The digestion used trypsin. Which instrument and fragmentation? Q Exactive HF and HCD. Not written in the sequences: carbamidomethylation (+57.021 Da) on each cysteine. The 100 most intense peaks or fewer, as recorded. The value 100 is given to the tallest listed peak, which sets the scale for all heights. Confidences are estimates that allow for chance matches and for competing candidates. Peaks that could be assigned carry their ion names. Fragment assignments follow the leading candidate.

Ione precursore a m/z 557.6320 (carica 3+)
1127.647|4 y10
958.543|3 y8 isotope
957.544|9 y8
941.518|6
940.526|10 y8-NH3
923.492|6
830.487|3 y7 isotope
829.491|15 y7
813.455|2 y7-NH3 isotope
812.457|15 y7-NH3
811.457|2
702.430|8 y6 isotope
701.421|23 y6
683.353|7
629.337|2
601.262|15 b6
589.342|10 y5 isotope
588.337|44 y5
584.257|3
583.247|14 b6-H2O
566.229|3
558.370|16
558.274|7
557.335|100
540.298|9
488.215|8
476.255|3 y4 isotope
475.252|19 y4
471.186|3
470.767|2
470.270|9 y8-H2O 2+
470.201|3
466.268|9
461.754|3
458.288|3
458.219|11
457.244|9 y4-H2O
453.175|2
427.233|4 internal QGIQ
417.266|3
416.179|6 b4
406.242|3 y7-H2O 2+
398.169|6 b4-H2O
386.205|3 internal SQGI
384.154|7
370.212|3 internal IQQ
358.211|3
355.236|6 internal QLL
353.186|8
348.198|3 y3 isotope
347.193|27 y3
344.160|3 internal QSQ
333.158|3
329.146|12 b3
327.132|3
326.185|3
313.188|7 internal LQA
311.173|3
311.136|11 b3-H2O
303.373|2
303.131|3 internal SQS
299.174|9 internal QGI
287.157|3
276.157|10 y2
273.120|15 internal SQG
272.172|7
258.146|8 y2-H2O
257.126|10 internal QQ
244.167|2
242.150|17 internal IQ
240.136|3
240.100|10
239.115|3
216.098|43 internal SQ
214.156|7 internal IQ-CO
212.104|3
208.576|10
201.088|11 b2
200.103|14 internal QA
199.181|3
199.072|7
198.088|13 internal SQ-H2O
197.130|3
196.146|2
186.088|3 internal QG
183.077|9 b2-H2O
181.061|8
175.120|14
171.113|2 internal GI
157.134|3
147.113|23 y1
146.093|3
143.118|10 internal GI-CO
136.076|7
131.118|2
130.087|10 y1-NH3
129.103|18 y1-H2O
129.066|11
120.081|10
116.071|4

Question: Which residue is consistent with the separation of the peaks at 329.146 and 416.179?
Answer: Difference 87.033, in line with serine (S) (residue mass 87.032).

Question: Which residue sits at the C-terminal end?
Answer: Lysine (K).

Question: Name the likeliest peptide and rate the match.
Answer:
#1 (ac)-ASQSQGIQQLLQAEK [secure, 99%]

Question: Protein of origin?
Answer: V-type proton ATPase subunit G (ATP6V1G1, A0ABI7X3Z3), residues 2 to 16; number of other genes with the same peptide: 1.